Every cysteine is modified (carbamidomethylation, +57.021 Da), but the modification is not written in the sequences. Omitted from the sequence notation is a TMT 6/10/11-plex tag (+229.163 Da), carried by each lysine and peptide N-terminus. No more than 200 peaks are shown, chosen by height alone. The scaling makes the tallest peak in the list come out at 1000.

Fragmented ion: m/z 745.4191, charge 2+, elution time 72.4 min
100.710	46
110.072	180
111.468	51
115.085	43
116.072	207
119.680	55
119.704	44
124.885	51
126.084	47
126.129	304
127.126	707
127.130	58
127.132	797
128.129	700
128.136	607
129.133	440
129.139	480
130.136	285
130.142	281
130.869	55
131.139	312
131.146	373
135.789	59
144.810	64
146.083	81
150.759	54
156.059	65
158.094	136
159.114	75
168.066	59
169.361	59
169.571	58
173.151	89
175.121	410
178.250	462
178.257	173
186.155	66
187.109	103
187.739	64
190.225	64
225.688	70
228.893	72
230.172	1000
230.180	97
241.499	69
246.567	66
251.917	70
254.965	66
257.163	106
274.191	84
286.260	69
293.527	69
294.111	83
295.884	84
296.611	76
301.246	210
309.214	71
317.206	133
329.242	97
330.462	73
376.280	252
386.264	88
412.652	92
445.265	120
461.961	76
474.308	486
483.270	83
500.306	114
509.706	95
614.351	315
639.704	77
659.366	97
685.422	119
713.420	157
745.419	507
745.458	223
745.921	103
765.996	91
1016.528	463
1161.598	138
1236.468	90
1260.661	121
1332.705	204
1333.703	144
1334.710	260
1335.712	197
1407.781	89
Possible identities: {"VGNNVTSDISVR": "near certain, 99%"}
Mods: only the fixed ones
Chemical formula: C59[13C]4H109N18[15N]O22
Calculated monoisotopic mass: 1488.8099 Da
Cleavages seen: 8 of 11
Organism: Desulfitobacterium hafniense
Precursor neutral mass: 1488.824 Da
Assignments: 230.172 [whole tag], 127.132 [tag reporter], 127.126 [tag reporter], 128.129 [tag reporter], 128.136 [tag reporter], 745.419 [prec²⁺], 474.308 [y4], 129.139 [tag reporter], 1016.528 [b8], 129.133 [tag reporter], 175.121 [y1], 131.146 [tag reporter], 614.351 [b4], 131.139 [tag reporter], 126.129 [tag reporter], 130.136 [tag reporter], 130.142 [tag reporter], 301.246 [a1], 713.420 [b5], 1161.598 [y11], 158.094 [y1-NH3], 685.422 [a5], 500.306 [b3], 257.163 [y2-NH3], 745.921 [prec²⁺ iso1], 329.242 [b1], 386.264 [b2], 274.191 [y2], 127.130 [tag reporter]

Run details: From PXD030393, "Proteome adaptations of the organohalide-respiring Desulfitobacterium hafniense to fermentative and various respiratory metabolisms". Sample from Desulfitobacterium hafniense DCB-2. Conditions of this sample: strain: DCB-2; material: cells; extract: OFF-Gel peptide fraction; fraction: 05. Proteolytic enzyme: trypsin. Spectra were recorded on Orbitrap Fusion Lumos using HCD fragmentation.